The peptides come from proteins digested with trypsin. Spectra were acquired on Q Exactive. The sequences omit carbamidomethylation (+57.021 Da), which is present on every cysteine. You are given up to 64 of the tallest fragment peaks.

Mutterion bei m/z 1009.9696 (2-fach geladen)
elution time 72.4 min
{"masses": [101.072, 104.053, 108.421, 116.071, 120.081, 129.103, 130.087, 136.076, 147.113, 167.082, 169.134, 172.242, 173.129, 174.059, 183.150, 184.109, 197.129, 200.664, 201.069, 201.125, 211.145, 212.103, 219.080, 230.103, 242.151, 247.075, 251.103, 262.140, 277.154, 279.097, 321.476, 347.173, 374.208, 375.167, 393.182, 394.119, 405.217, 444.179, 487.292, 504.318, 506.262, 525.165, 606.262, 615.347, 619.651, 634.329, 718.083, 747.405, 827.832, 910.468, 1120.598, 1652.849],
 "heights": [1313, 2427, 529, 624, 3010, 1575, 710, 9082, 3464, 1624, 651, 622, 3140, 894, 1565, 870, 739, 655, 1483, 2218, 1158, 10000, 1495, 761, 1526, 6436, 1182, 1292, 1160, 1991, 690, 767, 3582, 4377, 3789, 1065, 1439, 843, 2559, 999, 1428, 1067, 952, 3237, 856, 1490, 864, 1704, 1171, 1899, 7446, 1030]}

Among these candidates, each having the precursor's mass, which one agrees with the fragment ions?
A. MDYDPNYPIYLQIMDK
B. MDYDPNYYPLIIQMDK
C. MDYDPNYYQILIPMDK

A fits best.

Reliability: 0.99
Identified fragments: immonium Q at 101.072 | immonium M at 104.053 | y1-H2O at 129.103 | y1-NH3 at 130.087 | immonium Y at 136.076 | y1 at 147.113 | internal PI-CO at 183.150 | internal PN-CO at 184.109 | internal PI at 211.145 | internal PN at 212.103 | a2 at 219.080 | internal LQ at 242.151 | b2 at 247.075 | internal DY-CO at 251.103 | y2 at 262.140 | internal IY at 277.154 | internal DY at 279.097 | internal YPI at 374.208 | y3-H2O at 375.167 | y3 at 393.182 | internal PIYL at 487.292 | y4 at 506.262 | b4 at 525.165 | internal PIYLQ at 615.347 | y5 at 634.329 | y6 at 747.405 | y7 at 910.468 | y9 at 1120.598